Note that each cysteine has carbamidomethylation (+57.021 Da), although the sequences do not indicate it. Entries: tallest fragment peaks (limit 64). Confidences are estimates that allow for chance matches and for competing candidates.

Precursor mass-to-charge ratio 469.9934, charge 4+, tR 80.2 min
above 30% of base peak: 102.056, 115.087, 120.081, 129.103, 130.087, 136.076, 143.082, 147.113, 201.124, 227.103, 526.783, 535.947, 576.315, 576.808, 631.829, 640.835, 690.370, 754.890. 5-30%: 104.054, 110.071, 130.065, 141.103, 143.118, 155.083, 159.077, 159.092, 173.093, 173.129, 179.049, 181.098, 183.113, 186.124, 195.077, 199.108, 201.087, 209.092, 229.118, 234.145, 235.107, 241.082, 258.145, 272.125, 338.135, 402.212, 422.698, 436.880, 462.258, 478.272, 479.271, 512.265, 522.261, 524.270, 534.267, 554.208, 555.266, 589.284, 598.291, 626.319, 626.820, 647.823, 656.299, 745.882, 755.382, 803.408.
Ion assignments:
102.056 E immonium
115.087 a2+
129.103 y1-H2O+
130.087 y1-NH3+
136.076 Y immonium
143.082 b2+
147.113 y1+
173.093 internal-AE-CO
199.108 internal-EP-CO
201.087 internal-AE
201.124 internal-EV-CO
209.092 internal-EP-H2O
227.103 internal-EP
229.118 internal-EV
234.145 y2+
272.125 b3+
402.212 y13++++
462.258 y7++
526.783 y8++
535.947 y13+++
576.315 y9++
626.319 p+++
631.829 y10-H2O++
640.835 y10++
690.370 y11++
745.882 y12-H2O++
754.890 y12++
Best candidate: AAEPEVEVEVYRRDSK
Confidence: very strong
Modified residues: none | Calculated mass: 1875.9327 Da | Precursor error: +6.3 ppm | Share of listed intensity explained: 66% | Bonds covered: 10 of 15 | Source protein: Uncharacterized protein KIAA0930 (KIAA0930, Q6ICG6) | Neutral mass: 1875.944 Da | Order taken from the database: V10-D14

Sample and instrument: The sample is from Homo sapiens. Conditions of this sample: material: colorectal tissue, microdissected cells (FFPE); clinical group: adenoma. The digesting enzyme was trypsin. Fragmented by HCD.